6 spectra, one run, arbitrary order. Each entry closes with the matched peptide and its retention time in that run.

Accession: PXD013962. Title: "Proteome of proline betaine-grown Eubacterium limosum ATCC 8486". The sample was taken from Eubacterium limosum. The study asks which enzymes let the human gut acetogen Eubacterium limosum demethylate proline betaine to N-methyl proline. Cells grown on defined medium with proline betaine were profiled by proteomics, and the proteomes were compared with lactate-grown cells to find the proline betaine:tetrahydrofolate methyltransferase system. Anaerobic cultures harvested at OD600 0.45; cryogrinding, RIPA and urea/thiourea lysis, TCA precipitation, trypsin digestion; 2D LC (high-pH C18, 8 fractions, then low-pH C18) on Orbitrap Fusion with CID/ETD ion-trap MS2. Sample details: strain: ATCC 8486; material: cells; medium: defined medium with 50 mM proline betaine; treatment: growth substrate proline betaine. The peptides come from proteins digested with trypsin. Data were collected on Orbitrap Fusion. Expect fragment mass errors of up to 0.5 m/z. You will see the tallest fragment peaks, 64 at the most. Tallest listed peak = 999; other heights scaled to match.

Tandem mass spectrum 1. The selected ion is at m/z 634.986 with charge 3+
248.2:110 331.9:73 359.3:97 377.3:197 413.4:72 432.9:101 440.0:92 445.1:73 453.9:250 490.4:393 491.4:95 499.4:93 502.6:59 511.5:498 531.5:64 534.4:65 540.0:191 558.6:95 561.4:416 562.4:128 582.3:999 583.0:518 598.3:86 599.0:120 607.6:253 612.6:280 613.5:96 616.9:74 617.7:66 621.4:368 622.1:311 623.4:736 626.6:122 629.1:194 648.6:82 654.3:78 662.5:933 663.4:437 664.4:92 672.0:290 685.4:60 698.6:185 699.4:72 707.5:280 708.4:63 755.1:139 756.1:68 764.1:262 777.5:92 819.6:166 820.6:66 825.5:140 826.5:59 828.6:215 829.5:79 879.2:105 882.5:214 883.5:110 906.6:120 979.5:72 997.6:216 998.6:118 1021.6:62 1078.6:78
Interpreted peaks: y2 (248.2), y3 (377.3), y4 (490.4), y5 (561.4), y6 (662.5), y6++ (331.9), y7 (825.5), y7++ (413.4), y8 (882.5), y9 (997.6), y9++ (499.4), y12++ (685.4), b5 (534.4), b6 (648.6), b8 (906.6), b8++ (453.9), b9 (1021.6), b9++ (511.5), b10 (1078.6), b10++ (540.0), b11++ (621.4), b12++ (672.0), b13++ (707.5), b14++ (764.1), b15++ (828.6), b16++ (879.2), y3-H2O (359.3), y8-H2O++ (432.9), y9-H2O (979.5), b13-H2O++ (698.6), b14-H2O++ (755.1), b15-H2O++ (819.6), b7 or y14++ (777.5), y4 isotope (491.4), y5 isotope (562.4), y6 isotope (663.4), y7 isotope (826.5), y8 isotope (883.5), y9 isotope (998.6)
Match: IVHAINEEDGYTAIETK - firm, 99%
RT (min): 24.0

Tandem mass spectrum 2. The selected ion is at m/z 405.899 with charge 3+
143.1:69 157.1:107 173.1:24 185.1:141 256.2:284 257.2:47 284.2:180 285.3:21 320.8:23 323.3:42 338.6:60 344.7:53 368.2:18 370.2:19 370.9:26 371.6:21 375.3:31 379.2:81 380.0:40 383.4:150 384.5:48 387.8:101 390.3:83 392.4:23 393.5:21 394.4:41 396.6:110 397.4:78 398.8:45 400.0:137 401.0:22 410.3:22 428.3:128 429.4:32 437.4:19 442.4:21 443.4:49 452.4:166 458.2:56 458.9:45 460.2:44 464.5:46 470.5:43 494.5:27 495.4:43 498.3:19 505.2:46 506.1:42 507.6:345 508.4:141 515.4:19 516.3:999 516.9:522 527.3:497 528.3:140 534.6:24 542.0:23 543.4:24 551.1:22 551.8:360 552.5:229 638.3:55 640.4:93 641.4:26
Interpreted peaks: y6++ (387.8), y7++ (452.4), y8++ (516.3), y9++ (551.8), b2 (185.1), b4 (442.4), a2 or b3++ (157.1)
Match: LAQEFNIRPK - firm, 99%
RT (min): 22.3

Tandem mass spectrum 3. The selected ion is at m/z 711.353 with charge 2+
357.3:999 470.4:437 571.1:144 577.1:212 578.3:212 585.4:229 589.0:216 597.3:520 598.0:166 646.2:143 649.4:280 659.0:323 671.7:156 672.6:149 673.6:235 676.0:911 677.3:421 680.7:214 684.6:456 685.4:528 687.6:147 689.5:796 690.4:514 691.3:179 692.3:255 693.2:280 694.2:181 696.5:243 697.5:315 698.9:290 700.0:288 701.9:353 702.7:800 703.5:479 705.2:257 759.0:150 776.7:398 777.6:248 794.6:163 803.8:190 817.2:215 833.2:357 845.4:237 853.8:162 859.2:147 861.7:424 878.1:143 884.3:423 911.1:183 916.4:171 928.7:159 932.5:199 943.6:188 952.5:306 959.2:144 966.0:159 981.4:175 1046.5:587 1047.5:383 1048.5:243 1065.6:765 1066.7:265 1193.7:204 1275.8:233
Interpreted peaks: y3 (357.3), y4 (470.4), y5 (585.4), y7 (845.4), y8 (932.5), y9 (1046.5), y10 (1193.7), y10++ (597.3), b8 (952.5), b9 (1065.6), b11 (1275.8), y6-H2O (696.5), precursor-H2O++ (702.7), y9 isotope (1047.5), b9 isotope (1066.7)
Match: DLFNSMEDLPIK - firm, 99%
RT (min): 35.8

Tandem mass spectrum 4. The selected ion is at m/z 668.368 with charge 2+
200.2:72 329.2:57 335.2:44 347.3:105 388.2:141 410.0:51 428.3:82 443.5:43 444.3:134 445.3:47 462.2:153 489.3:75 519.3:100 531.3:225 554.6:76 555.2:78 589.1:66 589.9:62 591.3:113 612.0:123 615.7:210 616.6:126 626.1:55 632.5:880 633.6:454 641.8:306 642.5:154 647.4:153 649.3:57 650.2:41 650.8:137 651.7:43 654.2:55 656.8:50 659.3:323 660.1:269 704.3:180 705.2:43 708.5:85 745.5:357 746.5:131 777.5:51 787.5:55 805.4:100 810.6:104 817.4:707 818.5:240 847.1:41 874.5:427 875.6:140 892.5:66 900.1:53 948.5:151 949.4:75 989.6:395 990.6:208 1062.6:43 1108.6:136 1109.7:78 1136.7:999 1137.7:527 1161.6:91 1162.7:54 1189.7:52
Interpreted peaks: y5 (531.3), y6 (632.5), y7 (745.5), y8 (874.5), y9 (989.6), y10 (1136.7), b2 (200.2), b3 (347.3), b4 (462.2), b5 (591.3), b6 (704.3), b7 (805.4), b8 (892.5), b9 (949.4), b10 (1062.6), b11 (1161.6), b3-H2O (329.2), b7-H2O (787.5), a7 (777.5), y4 or b4-H2O (444.3), precursor-H2O++ (659.3), y6 isotope (633.6), b6 isotope (705.2), y7 isotope (746.5), y8 isotope (875.6), y9 isotope (990.6), y10 isotope (1137.7), b11 isotope (1162.7)
Match: AKFDELTSGLVR - firm, 99%
RT (min): 26.7

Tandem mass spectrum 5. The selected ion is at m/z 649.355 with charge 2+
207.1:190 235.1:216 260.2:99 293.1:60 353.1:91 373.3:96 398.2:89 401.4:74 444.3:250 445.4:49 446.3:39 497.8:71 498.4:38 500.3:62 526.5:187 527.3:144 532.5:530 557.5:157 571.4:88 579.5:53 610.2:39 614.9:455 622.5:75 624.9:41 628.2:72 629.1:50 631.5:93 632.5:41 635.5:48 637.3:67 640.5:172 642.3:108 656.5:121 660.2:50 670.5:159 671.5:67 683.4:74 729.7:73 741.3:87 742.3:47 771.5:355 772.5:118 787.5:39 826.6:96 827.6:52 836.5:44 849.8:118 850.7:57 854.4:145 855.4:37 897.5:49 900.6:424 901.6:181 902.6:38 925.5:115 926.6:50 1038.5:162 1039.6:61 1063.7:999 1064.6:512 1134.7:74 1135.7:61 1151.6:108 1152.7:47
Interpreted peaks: y2 (260.2), y3 (373.3), y4 (444.3), y5 (557.5), y6 (656.5), y7 (771.5), y8 (900.6), y9 (1063.7), y9++ (532.5), y10 (1134.7), b2 (235.1), b3 (398.2), b5 (642.3), b6 (741.3), b7 (854.4), b8 (925.5), b9 (1038.5), b10 (1151.6), b7-H2O (836.5), a2 (207.1), a8 (897.5), precursor-H2O++ (640.5), y4 isotope (445.4), b6 isotope (742.3), y7 isotope (772.5), b7 isotope (855.4), y8 isotope (901.6), b8 isotope (926.6), b9 isotope (1039.6), y9 isotope (1064.6), y10 isotope (1135.7), b10 isotope (1152.7)
Match: YAYEDVLALLK - firm, 99%
RT (min): 37.2

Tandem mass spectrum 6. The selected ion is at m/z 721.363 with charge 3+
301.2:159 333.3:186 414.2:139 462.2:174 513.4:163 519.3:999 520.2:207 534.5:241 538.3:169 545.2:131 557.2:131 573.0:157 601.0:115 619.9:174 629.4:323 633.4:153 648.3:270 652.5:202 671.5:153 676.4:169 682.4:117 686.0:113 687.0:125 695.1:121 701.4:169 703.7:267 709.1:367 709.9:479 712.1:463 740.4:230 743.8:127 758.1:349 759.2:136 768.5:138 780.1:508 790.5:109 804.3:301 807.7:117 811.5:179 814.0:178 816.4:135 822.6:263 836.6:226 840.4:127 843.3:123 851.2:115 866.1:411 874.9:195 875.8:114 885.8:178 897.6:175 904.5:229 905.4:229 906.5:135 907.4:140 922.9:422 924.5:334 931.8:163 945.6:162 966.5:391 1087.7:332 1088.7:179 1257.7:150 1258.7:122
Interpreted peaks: y3 (333.3), y4 (462.2), y5 (519.3), y6 (648.3), y8 (790.5), y11++ (538.3), y12++ (619.9), y13++ (676.4), y14++ (712.1), y15++ (768.5), y17++ (874.9), y18++ (931.8), b3 (301.2), b4 (414.2), b5 (513.4), b7 (740.4), b8 (811.5), b9 (924.5), b10 (1087.7), b11++ (573.0), b12 (1257.7), b12++ (629.4), b13++ (687.0), b15++ (758.1), b16++ (822.6), b17++ (851.2), b19++ (966.5), y17-H2O++ (866.1), y5 isotope (520.2), b10 isotope (1088.7), b12 isotope (1258.7)
Match: NGEIVNIALYGIDAAEGETGR - firm, 99%
RT (min): 37.4